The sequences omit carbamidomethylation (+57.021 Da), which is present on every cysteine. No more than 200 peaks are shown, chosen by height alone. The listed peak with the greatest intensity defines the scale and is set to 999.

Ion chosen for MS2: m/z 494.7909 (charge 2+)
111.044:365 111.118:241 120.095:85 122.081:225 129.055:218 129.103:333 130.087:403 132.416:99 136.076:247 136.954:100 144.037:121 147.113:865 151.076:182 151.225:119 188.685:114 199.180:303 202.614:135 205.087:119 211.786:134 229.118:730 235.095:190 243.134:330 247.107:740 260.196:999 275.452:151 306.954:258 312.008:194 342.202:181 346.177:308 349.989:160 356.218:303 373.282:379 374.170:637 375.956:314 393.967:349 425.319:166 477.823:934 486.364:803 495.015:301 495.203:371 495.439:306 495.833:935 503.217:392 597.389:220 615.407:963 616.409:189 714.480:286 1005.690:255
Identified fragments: y2 (260.196); y5 (615.407); y1 (147.113); y4 (486.364); a2 (247.107); int. VE (229.118); b3 (374.170); y1-NH3 (130.087); b4 (503.217); y3 (373.282); y1-H2O (129.103); int. EL (243.134); a3 (346.177); int. ELL (356.218); y6 (714.480); imm(Y) (136.076); y5-H2O (597.389); y5 iso1 (616.409); int. VEL (342.202)
Ranked matches: {"(-17.03)-QYVELLIK": 0.99}
Modifications: cyclisation to pyroglutamate on the N-terminus; Elemental formula: C48H77N9O13; Monoisotopic mass: 987.5641 Da; Protein: E3 ubiquitin-protein ligase RNF144A (RNF144A, P50876); Position in protein: 49-56; Organism: Homo sapiens

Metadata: The sample was prepared from Homo sapiens. Proteins were subjected to digestion with trypsin. Ions fragmented via HCD.